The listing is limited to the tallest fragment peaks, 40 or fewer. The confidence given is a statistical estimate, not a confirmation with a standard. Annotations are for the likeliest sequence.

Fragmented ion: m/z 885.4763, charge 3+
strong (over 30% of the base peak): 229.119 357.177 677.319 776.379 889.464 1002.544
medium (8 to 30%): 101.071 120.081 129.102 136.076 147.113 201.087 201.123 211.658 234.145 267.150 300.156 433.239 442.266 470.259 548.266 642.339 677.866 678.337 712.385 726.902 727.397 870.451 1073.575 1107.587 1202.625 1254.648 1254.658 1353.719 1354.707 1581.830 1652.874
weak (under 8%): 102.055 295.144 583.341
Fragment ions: Imm-Q = 101.071; Imm-E = 102.055; y1-H2O = 129.102; y1 = 147.113; int. EA = 201.087; a2 = 201.123; b2 = 229.119; y2 = 234.145; int. LEG = 300.156; b3 = 357.177; y4 = 433.239; a4 = 442.266; b4 = 470.259; y5 = 548.266; b5 = 583.341; y12-H2O++ = 642.339; y6 = 677.319; b6 = 712.385; b13++ = 726.902; b13++ M+1 = 727.397; y7 = 776.379; y16-H2O++ = 870.451; y8 = 889.464; y9 = 1002.544; y10 = 1073.575; b10-H2O = 1107.587; y11 = 1202.625; b11 = 1254.658; b12 = 1353.719; b14 = 1581.830; b15 = 1652.874
Match: LDQILEGKLDEVVEALIVEDQASK [99%]
Modifications: none
Formula: C116H196N28O42
Precursor error: +0.3 ppm
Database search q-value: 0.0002
Taxon: Bacillus subtilis
Measured neutral mass: 2653.407 Da
Residues the ladder does not order: L1-D2, G7-E11, Q21-A22

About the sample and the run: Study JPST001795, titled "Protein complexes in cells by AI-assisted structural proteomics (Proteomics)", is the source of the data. In terms of species, the sample is from Bacillus subtilis subsp. subtilis str. 168. In-cell crosslinking mass spectrometry (DSSO crosslinker) and co-fractionation mass spectrometry were combined to identify protein–protein interactions in Bacillus subtilis 168. The interactions were then modelled with AlphaFold-Multimer. A whole-cell label-free proteome of untreated cells was used to estimate protein abundance. Experimental condition: strain: 168. Digest: trypsin. Instrument | Q Exactive.